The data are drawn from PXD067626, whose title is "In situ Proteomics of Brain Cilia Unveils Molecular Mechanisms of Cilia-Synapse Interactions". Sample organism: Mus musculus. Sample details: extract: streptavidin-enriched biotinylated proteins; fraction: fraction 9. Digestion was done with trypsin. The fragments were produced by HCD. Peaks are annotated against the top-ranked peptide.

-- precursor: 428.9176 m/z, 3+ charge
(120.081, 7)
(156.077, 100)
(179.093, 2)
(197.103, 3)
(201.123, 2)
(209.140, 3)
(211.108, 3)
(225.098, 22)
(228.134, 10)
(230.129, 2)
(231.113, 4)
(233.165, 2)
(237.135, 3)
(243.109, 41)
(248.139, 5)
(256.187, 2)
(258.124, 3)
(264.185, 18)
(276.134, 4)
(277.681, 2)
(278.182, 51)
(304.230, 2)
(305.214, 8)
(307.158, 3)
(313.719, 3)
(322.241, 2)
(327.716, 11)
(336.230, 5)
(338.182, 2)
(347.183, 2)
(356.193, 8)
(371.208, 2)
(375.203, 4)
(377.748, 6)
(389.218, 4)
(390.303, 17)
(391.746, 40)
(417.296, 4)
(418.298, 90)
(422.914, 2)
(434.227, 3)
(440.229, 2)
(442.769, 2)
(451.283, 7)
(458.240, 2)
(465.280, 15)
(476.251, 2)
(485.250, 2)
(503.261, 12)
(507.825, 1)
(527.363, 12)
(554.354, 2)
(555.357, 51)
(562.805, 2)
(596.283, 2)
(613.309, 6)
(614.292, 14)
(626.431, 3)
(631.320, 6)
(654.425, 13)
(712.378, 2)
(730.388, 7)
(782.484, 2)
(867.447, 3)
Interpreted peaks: [(156.077, "y1"), (243.109, "y2"), (356.193, "y3"), (503.261, "y4"), (631.320, "y5"), (730.388, "y6"), (867.447, "y7"), (434.227, "y7^2"), (418.298, "b1"), (555.357, "b2"), (278.182, "b2^2"), (654.425, "b3"), (327.716, "b3^2"), (782.484, "b4"), (391.746, "b4^2"), (465.280, "b5^2"), (225.098, "y2-H2O"), (338.182, "y3-H2O"), (485.250, "y4-H2O"), (613.309, "y5-H2O"), (614.292, "y5-NH3"), (307.158, "y5-H2O^2"), (712.378, "y6-H2O"), (390.303, "a1"), (527.363, "a2"), (626.431, "a3"), (422.914, "precursor-H2O^3"), (201.123, "int(LS)"), (209.140, "int(HV-CO)"), (228.134, "int(VQ)"), (237.135, "int(HV)"), (248.139, "int(QF-CO)"), (276.134, "int(QF)"), (375.203, "int(VQF)"), (389.218, "int(QFL)"), (476.251, "int(QFLS)"), (120.081, "imm F"), (305.214, "intact tag")]
Leading candidate: [+304.2071]-LHVQFLSH
Match confidence: 0.99
Other candidates: none
Chemical formula: C54[13C]7H94N14[15N]2O14
Theoretical neutral mass: 1283.7311 Da
Mass error: -0.1 ppm
Bond coverage: 7 of 7
Species: Mus musculus
Residues the ladder does not order: none